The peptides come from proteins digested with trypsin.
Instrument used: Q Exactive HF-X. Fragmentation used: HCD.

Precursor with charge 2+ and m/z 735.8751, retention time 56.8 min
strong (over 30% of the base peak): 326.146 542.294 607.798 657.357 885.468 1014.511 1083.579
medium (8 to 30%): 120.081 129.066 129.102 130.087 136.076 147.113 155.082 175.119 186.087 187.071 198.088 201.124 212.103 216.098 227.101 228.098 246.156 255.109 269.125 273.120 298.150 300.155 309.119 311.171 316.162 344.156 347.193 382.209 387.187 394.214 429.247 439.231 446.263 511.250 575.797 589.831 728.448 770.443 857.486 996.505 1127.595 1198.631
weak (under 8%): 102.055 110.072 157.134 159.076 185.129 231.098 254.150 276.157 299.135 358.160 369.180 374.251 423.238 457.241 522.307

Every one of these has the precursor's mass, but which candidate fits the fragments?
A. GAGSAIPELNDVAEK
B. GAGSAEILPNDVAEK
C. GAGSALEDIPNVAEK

(C)
Matched b and y ions by option: 12 for A, 11 for B and 15 for C.

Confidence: 99%
Annotated peaks: {"y1 +K": 147.11, "y2 +E": 276.16, "y3 +A": 347.19, "y4 +V": 446.26, "y6 +PN": 657.36, "y7 +I": 770.44, "y8 +D": 885.47, "y9 +E": 1014.51, "y10 +L": 1127.60, "y11 +A": 1198.63, "b2 +GA": 129.07, "b3 +G": 186.09, "b4 +S": 273.12, "b5 +A": 344.16, "b6 +L": 457.24, "y1-H2O": 129.10, "y1-NH3": 130.09, "y5-H2O": 542.29, "y9-H2O": 996.51, "b4-H2O": 255.11, "b5-H2O": 326.15, "b6-H2O": 439.23, "a5": 316.16, "a6": 429.25, "internal-AL-CO": 157.13, "internal-SA": 159.08, "internal-AL": 185.13, "internal-AGS-H2O": 198.09, "internal-PN": 212.10, "internal-AGS": 216.10, "internal-VAE": 300.16, "internal-PNV": 311.17, "internal-LED": 358.16, "internal-PNVA": 382.21, "internal-PNVAE": 511.25, "immonium E": 102.06}